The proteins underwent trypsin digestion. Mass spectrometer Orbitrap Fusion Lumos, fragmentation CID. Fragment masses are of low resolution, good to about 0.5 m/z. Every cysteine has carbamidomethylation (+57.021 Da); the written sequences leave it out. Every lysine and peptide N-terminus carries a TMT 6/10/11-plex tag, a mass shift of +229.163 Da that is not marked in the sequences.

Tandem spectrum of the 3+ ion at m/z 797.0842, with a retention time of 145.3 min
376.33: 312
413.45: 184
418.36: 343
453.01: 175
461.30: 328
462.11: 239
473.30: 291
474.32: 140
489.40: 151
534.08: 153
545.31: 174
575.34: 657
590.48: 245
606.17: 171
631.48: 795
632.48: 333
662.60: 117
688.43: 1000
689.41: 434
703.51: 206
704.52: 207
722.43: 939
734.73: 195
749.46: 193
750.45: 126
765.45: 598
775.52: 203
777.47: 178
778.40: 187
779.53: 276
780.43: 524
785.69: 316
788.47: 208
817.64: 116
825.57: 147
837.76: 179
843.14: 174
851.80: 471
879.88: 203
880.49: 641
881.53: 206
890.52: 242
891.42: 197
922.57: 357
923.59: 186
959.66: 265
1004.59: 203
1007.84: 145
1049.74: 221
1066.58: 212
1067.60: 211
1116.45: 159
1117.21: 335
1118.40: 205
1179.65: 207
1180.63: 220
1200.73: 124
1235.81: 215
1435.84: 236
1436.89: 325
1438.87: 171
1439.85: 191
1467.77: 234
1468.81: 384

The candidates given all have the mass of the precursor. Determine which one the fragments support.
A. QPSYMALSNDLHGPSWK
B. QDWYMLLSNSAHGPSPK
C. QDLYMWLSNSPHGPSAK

C fits best.

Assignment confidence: near certain, 99%
Identified fragments: 376.33 y1; 413.45 y6++; 473.30 b2; 606.17 y10++; 631.48 y4; 632.48 y4 13C; 662.60 y11++; 688.43 y5; 689.41 y5 13C; 734.73 b10++; 749.46 b4; 825.57 y6; 851.80 b12++; 879.88 b13++; 880.49 b5; 881.53 b5 13C; 922.57 y7; 923.59 y7 13C; 1007.84 b16++ or y16-H2O++; 1066.58 b6; 1179.65 b7; 1467.77 b10